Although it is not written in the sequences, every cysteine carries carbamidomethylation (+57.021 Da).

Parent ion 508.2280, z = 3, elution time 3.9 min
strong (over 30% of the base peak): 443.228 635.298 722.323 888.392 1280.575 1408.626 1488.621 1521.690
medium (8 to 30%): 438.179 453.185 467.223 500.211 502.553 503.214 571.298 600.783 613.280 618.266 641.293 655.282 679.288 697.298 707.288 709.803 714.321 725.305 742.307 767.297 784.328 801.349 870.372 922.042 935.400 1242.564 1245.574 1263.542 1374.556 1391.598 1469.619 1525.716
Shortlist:
#1 NQERGESSQGM(+15.99)QR, fairly confident, 90%
Elemental formula: C56H95N23O25S | Calculated mass: 1521.6590 Da | Precursor error: +2.1 ppm | Intensity explained: 55% | Bonds covered: 5 of 12 | Measured neutral mass: 1521.662 Da | Residues the ladder does not order: E3-E6, Q9-R13
Fragment annotation: b9-NH3++ 500.211, p-NH3+++ 502.553, y5-CH4SO 571.298, y5-NH3 618.266, y5 635.298, b6-NH3 697.298, b6 714.321, y6 722.323, b7-NH3 784.328, b7 801.349, b8-H2O 870.372, b8 888.392, y11-NH3 1263.542, y11 1280.575, y12-NH3 1391.598, y12 1408.626

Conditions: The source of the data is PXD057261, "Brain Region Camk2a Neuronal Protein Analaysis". The sample material stems from Mus musculus. The digesting enzyme was trypsin. The instrument used was timsTOF Pro.